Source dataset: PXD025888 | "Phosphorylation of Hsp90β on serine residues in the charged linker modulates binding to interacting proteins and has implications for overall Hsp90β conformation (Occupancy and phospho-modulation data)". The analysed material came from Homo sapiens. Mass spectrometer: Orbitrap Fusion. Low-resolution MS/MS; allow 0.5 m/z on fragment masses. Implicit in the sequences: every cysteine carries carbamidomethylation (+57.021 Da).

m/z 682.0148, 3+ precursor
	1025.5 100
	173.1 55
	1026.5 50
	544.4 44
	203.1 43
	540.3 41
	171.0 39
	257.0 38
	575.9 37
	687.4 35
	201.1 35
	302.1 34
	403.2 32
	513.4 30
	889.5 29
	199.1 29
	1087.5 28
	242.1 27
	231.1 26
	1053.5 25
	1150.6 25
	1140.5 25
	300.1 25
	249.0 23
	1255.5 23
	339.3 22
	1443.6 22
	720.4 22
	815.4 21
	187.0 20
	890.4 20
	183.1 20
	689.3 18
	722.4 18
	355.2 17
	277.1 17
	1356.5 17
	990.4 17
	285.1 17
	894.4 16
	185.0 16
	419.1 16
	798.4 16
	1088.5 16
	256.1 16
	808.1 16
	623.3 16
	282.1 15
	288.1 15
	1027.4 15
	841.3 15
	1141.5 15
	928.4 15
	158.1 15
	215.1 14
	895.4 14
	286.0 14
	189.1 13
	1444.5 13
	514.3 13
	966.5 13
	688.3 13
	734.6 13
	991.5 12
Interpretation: GLMVSLSTDDPLQFHFTK[Label:13C(6)15N(2)]
ID confidence: secure, 99%
Other possibilities: -
Theoretical neutral mass: 2043.0227 Da
Precursor error: -0.0 ppm
Explained intensity: 39%
Cleavages seen: 14 of 17
Species: Homo sapiens
Residues the ladder does not order: G1-L2, S5-L6, T17-K18
Peak identities:
b2: 171.0
b4^2+: 201.1
y2: 256.1
b3: 302.1
y3: 403.2
y8^2+: 513.4
y4: 540.3
y5: 687.4
y12^2+: 722.4
y6-NH3: 798.4
y6: 815.4
y7: 928.4
y8: 1025.5
y8 iso1: 1026.5
y9: 1140.5
y9 iso1: 1141.5
y10: 1255.5
y11: 1356.5
y12: 1443.6
y12 iso1: 1444.5